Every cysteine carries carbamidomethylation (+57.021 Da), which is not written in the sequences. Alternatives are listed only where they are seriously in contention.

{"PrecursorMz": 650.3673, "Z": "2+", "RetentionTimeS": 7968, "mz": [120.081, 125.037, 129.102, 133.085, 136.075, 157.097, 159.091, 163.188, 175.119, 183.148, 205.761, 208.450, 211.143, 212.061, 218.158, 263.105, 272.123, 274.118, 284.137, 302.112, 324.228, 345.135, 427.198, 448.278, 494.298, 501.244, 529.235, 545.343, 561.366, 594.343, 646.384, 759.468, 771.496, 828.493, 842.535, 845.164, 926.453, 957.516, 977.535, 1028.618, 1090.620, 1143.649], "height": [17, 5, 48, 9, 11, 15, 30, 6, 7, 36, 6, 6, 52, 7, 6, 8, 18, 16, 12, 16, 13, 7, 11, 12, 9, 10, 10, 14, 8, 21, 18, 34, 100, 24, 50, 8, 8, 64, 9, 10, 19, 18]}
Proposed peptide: GVDWAPLLSTLK, secure
Formula: C61H98N14O17; Precursor mass error: -2.6 ppm; Cleavages seen: 6 of 11; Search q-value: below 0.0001; Measured neutral mass: 1298.720 Da; Stretches of unproven order: G1-V2, P6-L7, S9-K12
Assignments: 448.278: y4; 561.366: y5; 771.496: y7; 842.535: y8; 1028.618: y9; 1143.649: y10; 157.097: b2; 272.123: b3; 529.235: b5; 129.102: a2; 501.244: a5; 324.228: internal-PLL; 159.091: imm. W

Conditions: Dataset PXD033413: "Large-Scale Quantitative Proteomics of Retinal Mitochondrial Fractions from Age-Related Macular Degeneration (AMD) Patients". Organism(s): Homo sapiens. Digestion was done with trypsin. The instrument in this experiment was Orbitrap Fusion Lumos.